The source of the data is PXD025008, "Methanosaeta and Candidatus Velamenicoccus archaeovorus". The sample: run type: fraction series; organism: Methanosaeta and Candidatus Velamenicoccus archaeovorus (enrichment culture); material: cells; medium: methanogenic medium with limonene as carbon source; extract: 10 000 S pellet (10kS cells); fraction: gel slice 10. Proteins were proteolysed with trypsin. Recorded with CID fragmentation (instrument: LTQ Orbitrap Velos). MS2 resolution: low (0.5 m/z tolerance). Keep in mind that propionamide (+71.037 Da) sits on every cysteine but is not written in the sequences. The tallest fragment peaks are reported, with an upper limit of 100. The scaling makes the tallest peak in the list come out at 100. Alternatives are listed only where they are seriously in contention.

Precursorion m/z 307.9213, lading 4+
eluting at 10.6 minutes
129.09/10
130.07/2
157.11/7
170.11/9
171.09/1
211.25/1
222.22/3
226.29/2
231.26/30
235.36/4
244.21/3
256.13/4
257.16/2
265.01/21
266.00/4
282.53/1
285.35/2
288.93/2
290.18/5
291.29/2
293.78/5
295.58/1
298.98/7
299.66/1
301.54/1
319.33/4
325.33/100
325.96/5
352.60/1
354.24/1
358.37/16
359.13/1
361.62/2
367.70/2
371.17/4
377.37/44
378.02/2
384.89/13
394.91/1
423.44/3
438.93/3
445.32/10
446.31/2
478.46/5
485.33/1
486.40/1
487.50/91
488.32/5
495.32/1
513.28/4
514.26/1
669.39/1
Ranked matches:
#1 VGVPGDKDASRK | 0.99
Calculated monoisotopic mass: 1227.6571 Da; Intensity explained: 70%; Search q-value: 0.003
Fragment annotation: y4^2 at 231.26, y8^2 at 438.93, y9^2 at 487.50, y9^3 at 325.33, y10^3 at 358.37, y11^3 at 377.37, b2 at 157.11, b3 at 256.13, b8^2 at 384.89, a2 or y1-H2O at 129.09